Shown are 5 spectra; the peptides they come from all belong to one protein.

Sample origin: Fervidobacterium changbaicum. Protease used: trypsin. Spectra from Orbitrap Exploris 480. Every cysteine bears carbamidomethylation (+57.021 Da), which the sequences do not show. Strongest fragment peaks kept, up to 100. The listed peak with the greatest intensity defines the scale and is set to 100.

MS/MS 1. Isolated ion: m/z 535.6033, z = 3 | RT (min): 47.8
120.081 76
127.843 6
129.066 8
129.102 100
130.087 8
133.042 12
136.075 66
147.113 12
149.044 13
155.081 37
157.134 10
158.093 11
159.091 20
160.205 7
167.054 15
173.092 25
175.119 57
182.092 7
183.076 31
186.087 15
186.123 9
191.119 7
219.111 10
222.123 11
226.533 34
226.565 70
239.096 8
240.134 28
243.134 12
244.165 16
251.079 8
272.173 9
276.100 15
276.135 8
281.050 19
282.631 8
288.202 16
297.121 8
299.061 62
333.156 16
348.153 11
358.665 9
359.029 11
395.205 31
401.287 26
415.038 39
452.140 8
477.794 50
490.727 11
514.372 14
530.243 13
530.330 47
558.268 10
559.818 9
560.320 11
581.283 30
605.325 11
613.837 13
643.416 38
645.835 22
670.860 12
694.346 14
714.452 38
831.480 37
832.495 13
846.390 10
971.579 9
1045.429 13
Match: EANGDM(+15.99)EKAIEILR
Confidence: high
Runners-up: none close
What each peak is: 158.093 (y1-17) | 173.092 (a2) | 175.119 (y1) | 183.076 (b2-18) | 288.202 (y2) | 297.121 (b3-18) | 401.287 (y3) | 530.330 (y4) | 559.818 (y9^2+) | 560.320 (y9^2+ 13C) | 613.837 (y11-64^2+) | 643.416 (y5) | 645.835 (y11^2+) | 694.346 (y12-17^2+) | 714.452 (y6) | 971.579 (y8)

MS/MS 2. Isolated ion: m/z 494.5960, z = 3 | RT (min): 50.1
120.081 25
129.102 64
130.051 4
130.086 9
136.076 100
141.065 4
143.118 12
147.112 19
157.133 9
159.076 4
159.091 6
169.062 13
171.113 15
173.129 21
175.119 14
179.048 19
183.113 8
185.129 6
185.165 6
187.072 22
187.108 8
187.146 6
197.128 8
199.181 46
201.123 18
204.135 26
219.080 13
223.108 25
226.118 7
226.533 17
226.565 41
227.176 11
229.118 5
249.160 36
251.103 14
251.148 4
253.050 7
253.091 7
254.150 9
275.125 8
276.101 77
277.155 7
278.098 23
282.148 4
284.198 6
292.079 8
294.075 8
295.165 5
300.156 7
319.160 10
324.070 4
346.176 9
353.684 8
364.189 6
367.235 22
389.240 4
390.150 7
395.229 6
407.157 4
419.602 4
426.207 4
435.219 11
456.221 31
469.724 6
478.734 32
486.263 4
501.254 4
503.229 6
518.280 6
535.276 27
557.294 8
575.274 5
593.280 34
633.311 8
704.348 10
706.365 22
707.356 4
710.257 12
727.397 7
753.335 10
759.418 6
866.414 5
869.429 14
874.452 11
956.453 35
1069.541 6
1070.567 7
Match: EGLIISYIHHN(+0.98)GK
Confidence: high
Runners-up: none close
What each peak is: 129.102 (y1-18) | 130.086 (y1-17) | 136.076 (immonium Y) | 147.112 (y1) | 159.076 (a2) | 169.062 (b2-18) | 187.072 (b2) | 187.108 (y2-17) | 204.135 (y2) | 282.148 (b3-18) | 284.198 (int GLI) | 300.156 (b3) | 319.160 (y3) | 346.176 (int ISY-18) | 353.684 (y6^2+) | 364.189 (int ISY) | 390.150 (int HHN(+0.98)) | 395.229 (b4-18) | 435.219 (y7^2+) | 456.221 (y4) | 469.724 (y8-18^2+) | 478.734 (y8^2+) | 535.276 (y9^2+) | 593.280 (y5) | 706.365 (y6) | 869.429 (y7) | 956.453 (y8) | 1069.541 (y9)

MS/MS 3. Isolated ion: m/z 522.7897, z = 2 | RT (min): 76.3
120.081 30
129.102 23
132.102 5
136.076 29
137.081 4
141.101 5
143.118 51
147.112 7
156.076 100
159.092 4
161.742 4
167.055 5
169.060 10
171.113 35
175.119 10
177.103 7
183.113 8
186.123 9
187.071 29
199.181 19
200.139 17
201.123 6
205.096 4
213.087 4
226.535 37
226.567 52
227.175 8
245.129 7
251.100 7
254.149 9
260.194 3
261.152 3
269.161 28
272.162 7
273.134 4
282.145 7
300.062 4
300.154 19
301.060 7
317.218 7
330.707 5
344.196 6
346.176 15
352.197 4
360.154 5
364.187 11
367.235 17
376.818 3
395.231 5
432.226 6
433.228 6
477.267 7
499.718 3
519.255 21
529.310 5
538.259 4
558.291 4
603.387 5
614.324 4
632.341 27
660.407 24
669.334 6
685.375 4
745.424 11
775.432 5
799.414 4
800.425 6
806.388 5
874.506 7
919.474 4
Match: EGLIISYIH
Confidence: high
Runners-up: none close
What each peak is: 136.076 (immonium Y) | 137.081 (immonium Y 13C) | 156.076 (y1) | 169.060 (b2-18) | 187.071 (b2) | 269.161 (y2) | 272.162 (a3) | 282.145 (b3-18) | 300.154 (b3) | 346.176 (int ISY-18) | 364.187 (int ISY) | 395.231 (b4-18) | 432.226 (y3) | 477.267 (int IISY) | 519.255 (y4) | 614.324 (y5-18) | 632.341 (y5) | 745.424 (y6)

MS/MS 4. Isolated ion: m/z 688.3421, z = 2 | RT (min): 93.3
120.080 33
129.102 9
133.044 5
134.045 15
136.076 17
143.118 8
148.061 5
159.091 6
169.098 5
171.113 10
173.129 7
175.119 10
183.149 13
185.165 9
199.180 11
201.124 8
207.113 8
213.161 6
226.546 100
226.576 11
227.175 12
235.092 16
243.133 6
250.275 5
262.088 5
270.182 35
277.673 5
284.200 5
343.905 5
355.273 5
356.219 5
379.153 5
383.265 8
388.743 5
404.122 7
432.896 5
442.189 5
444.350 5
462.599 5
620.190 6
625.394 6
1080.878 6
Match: IGVLLELNCETD
Confidence: high
Runners-up: none close
What each peak is: 133.044 (immonium C(cam)) | 134.045 (y1) | 143.118 (a2) | 171.113 (b2) | 235.092 (y2) | 270.182 (b3) | 355.273 (a4) | 356.219 (int LLE) | 383.265 (b4) | 404.122 (int NCE) | 625.394 (b6)

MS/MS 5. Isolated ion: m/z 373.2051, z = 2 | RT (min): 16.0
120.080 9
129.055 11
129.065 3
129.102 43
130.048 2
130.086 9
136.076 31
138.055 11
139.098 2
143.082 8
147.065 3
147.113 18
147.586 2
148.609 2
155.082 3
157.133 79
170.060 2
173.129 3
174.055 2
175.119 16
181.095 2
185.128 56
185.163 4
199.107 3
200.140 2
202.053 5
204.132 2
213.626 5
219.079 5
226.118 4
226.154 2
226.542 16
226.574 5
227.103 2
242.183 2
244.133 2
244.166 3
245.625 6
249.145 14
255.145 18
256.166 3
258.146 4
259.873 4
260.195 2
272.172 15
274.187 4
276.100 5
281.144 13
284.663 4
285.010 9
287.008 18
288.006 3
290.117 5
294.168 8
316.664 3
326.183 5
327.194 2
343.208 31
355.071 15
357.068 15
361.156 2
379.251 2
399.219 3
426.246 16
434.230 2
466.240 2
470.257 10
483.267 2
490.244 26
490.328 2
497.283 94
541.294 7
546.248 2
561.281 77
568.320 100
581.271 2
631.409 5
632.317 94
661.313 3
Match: IAAM(+15.99)APR
Confidence: high
Runners-up: none close
What each peak is: 143.082 (int AA) | 157.133 (a2) | 175.119 (y1) | 185.128 (b2) | 213.626 (y4-64^2+) | 219.079 (int AM(+15.99)) | 245.625 (y4^2+) | 249.145 (y5-64^2+) | 255.145 (y2-17) | 256.166 (b3) | 272.172 (y2) | 281.144 (y5^2+) | 284.663 (y6-64^2+) | 290.117 (int AAM(+15.99)) | 316.664 (y6^2+) | 326.183 (y3-17) | 343.208 (y3) | 361.156 (int AAM(+15.99)A) | 426.246 (y4-64) | 490.244 (y4) | 497.283 (y5-64) | 561.281 (y5) | 568.320 (y6-64) | 632.317 (y6)

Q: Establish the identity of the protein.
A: Elongation factor Ts (tsf, A0AAE5XDG2).

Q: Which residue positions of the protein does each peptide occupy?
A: EANGDMEKAIEILR (28-41), EGLIISYIH (58-66), EGLIISYIHHNGK (58-70), IGVLLELNCETD (71-82), IAAMAPR (101-107).

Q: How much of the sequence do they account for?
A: 23% (46 of 197 residues).